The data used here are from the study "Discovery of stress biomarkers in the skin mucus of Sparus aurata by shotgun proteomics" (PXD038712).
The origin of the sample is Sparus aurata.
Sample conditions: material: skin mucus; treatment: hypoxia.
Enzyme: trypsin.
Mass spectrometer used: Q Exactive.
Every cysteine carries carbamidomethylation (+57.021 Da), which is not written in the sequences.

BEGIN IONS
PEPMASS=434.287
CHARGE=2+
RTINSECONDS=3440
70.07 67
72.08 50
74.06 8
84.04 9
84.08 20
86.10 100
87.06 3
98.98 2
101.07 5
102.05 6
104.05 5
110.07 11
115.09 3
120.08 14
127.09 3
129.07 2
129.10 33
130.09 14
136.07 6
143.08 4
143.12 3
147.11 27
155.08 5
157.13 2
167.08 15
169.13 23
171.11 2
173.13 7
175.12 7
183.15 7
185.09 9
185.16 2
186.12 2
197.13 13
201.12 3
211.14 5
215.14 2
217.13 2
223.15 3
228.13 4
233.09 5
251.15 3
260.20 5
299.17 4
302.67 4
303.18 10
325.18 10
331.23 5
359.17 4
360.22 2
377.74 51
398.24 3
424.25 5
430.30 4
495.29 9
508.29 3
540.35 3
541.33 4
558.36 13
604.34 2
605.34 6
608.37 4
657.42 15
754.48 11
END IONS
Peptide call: LPVQVAIK
P(correct): 99%
Not ruled out: none
Modified residues: none | Chemical formula: C41H74N10O10 | Calculated monoisotopic mass: 866.5589 Da | Intensity explained: 75% | Backbone bonds with an ion: 7 of 7 | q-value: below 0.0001 | Protein match: Epiplakin 1 (EPPK1, A0A671YTV5) | Residues: 1037-1044 | Order taken from the database: none
Ion assignments:
- 86.10: imm(L/I)
- 70.07: imm(P)
- 377.74: y7(2+)
- 72.08: imm(V)
- 129.10: y1-18
- 147.11: y1
- 169.13: internal PV-28
- 84.08: imm(K-17)
- 657.42: y6
- 130.09: y1-17
- 197.13: internal PV
- 558.36: y5
- 754.48: y7
- 325.18: internal PVQ
- 495.29: internal PVQVA
- 84.04: imm(Q-17)
- 183.15: a2
- 101.07: imm(Q)
- 211.14: b2
- 260.20: y2
- 424.25: internal PVQV
- 331.23: y3
- 430.30: y4
- 608.37: b6
- 228.13: internal VQ
- 541.33: y5-17
- 299.17: internal QVA
- 143.12: internal VA-28
- 398.24: internal VQVA
- 171.11: internal VA